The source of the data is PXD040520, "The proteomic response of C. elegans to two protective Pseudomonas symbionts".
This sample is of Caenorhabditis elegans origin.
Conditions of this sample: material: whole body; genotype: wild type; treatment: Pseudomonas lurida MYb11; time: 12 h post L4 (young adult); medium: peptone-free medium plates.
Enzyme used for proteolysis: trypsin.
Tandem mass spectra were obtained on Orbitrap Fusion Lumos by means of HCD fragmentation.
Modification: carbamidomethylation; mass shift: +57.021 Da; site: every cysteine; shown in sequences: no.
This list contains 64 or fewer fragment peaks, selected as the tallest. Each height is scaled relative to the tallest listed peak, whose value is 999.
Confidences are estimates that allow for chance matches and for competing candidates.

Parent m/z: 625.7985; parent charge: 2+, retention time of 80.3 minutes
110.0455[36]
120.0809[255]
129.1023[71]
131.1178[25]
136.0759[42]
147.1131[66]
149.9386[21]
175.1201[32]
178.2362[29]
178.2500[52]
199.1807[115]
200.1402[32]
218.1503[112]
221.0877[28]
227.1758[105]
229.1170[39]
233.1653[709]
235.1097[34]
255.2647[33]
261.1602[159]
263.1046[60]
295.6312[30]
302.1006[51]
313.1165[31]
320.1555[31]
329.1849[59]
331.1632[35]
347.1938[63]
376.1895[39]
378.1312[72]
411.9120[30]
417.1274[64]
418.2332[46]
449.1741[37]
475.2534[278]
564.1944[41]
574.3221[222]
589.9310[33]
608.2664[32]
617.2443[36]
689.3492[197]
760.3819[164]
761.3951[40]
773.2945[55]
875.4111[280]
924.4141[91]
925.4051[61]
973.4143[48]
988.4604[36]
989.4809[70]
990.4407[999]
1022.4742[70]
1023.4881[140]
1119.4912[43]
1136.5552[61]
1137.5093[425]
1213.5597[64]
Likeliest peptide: IFDDADVGAEAK (confident)
Modified residues: none; Precursor error: -0.2 ppm; Intensity explained: 74%; Protein match: Probable methionine synthase (metr-1, Q09582); Neutral mass: 1249.582 Da
Peaks accounted for: 120.0809 is F immonium; 129.1023 is y1-H2O; 147.1131 is y1; 200.1402 is y2-H2O; 218.1503 is y2; 233.1653 is a2; 235.1097 is internal FD-CO; 261.1602 is b2; 263.1046 is internal FD; 302.1006 is internal DDA; 329.1849 is y3-H2O; 347.1938 is y3; 376.1895 is b3; 378.1312 is internal FDD; 417.1274 is internal DDAD; 418.2332 is y4; 475.2534 is y5; 574.3221 is y6; 689.3492 is y7; 760.3819 is y8; 875.4111 is y9; 973.4143 is y10-NH3; 990.4407 is y10; 1119.4912 is y11-H2O; 1137.5093 is y11